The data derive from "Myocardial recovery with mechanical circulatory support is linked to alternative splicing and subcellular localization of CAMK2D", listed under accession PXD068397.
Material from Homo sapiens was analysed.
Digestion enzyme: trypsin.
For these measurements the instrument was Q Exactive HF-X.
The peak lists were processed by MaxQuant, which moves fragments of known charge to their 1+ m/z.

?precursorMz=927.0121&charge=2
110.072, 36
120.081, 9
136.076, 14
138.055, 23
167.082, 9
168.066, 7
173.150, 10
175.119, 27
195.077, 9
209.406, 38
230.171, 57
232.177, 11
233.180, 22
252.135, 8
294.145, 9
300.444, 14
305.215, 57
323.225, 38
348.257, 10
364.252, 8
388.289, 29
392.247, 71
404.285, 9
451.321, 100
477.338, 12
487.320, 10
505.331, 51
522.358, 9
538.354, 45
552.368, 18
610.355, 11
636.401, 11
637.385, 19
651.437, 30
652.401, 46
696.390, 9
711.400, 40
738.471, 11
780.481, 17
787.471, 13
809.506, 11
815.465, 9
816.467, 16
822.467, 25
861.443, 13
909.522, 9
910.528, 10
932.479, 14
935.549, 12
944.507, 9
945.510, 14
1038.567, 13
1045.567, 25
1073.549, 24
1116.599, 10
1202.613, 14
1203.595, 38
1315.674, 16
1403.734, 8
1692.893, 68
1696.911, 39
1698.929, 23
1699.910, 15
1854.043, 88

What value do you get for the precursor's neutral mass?
1852.010 Da; that is (m/z − 1.00728) times 2.

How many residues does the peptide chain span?
10 amino acid residues.

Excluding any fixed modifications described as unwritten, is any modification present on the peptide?
Yes. What should be reported: a TMTpro tag on the N-terminus and a TMTpro tag on K10.

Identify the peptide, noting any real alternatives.
[TMTpro]-SIFYEEELSK[TMTpro] (confidence 99%)

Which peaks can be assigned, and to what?
y1+ (451.321); y2+ (538.354); y3+ (651.437); y4+ (780.481); y5+ (909.522); y6+ (1038.567); b1+ (392.247); b2+ (505.331); b3+ (652.401); b4+ (815.465); b5+ (944.507); b6+ (1073.549); b8+ (1315.674); b2-H2O+ (487.320); a1+ (364.252); a2+ (477.338); a4+ (787.471); immonium F (120.081); immonium Y (136.076); whole tag (305.215); y5+ M+1 (910.528)

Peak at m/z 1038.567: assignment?
The peak at m/z 1038.567 comes from y6+, that is, the last 6 residues (EEELSK), charge 1+.

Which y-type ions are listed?
y1, y2, y3, y4, y5 and y6.

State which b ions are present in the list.
b1, b2, b3, b4, b5, b6 and b8.